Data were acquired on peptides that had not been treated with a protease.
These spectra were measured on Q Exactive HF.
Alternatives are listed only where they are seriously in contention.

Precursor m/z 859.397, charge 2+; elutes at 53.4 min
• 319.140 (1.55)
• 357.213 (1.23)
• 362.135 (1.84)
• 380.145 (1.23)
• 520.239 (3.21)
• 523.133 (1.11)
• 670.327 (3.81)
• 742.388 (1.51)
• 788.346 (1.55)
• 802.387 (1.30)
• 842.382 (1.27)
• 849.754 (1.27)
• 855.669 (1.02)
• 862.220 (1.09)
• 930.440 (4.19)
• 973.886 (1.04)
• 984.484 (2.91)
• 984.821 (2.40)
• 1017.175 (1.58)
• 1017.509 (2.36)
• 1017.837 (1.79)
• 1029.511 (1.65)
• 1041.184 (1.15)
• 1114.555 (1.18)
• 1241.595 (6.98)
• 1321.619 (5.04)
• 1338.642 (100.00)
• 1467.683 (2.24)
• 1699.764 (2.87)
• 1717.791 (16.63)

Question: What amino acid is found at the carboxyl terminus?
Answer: Tyrosine (Y)

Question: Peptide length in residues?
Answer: It contains 14 residues.

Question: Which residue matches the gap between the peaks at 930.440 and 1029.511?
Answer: Taking the difference yields 99.071, in agreement with valine (V), residue mass 99.068.

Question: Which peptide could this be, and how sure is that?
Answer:
1) YSEPPDVQQQLNHY - 0.99

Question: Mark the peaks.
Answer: 1338.642 -> y11, 1717.791 -> precursor, 1241.595 -> y10, 1321.619 -> y11-NH3, 930.440 -> y7, 1467.683 -> y12, 362.135 -> b3-H2O, 1029.511 -> y8, 788.346 -> b7, 319.140 -> y2, 802.387 -> y6, 380.145 -> b3

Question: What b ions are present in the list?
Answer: b3 and b7.

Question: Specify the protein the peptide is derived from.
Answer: Zinc finger protein 462 (ZNF462, Q96JM2), residues 2146 to 2159.